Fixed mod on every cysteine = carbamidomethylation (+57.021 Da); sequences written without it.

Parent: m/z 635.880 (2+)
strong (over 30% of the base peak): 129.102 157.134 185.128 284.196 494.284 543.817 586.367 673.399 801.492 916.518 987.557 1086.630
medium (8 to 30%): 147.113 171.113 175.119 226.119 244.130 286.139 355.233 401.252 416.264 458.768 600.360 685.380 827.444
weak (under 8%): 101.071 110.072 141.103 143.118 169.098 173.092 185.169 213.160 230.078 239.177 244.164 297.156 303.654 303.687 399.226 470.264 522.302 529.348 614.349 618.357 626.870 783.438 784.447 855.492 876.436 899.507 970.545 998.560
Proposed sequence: AIVADKSGILQR (confidence 99%)
Formula: C55H99N17O17
Calculated mass: 1269.7405 Da
Bond coverage: 10 of 11
Protein match: Gp31 (WJ68_16195, A0ABD4DZM9)
Protein positions: 314-325
Neutral mass: 1269.745 Da
Peak assignments: 101.07 -> immonium Q, 143.12 -> internal VA-CO, 157.13 -> a2, 171.11 -> internal VA, 175.12 -> y1, 185.13 -> b2, 213.16 -> internal IV, 244.13 -> internal DK, 284.20 -> b3, 286.14 -> internal VAD, 355.23 -> b4, 399.23 -> internal IVAD, 401.25 -> y7(2+), 416.26 -> y3, 458.77 -> y8(2+), 470.26 -> b5, 494.28 -> y9(2+), 529.35 -> y4, 543.82 -> y10(2+), 586.37 -> y5, 600.36 -> y11(2+), 626.87 -> precursor-H2O(2+), 673.40 -> y6, 685.38 -> b7, 801.49 -> y7, 855.49 -> b9, 899.51 -> y8-NH3, 916.52 -> y8, 970.55 -> y9-NH3, 987.56 -> y9, 1086.63 -> y10

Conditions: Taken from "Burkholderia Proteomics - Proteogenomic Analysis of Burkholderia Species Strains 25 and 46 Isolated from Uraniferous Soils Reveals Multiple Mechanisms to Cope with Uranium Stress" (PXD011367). The sample comes from Burkholderia sp. H5.7(2011). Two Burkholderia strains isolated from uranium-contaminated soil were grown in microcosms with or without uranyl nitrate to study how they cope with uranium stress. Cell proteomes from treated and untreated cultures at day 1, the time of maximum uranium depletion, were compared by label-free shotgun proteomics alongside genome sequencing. Enzyme: trypsin. Analysis was carried out on Q Exactive.